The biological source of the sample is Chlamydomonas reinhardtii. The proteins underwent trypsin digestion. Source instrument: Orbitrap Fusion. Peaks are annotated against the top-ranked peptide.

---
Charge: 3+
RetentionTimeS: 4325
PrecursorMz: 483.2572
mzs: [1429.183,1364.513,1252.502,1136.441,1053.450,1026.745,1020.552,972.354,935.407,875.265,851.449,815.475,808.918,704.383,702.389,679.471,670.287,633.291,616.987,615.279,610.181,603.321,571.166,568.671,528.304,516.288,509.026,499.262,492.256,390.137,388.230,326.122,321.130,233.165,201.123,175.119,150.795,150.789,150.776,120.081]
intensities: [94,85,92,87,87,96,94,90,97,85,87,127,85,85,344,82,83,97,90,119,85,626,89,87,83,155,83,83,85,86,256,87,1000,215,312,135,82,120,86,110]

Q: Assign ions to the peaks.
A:
175.119: y1
201.123: a2
388.230: y3
499.262: y4-17
516.288: y4
603.321: y5
615.279: b6-18
633.291: b6
702.389: y6
815.475: y7

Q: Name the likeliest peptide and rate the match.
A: DLGM[Oxidation]TVLVSQVNR, probability 99%

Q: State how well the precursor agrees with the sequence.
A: The m/z should be 483.2573 in theory, so the error is -0.2 ppm.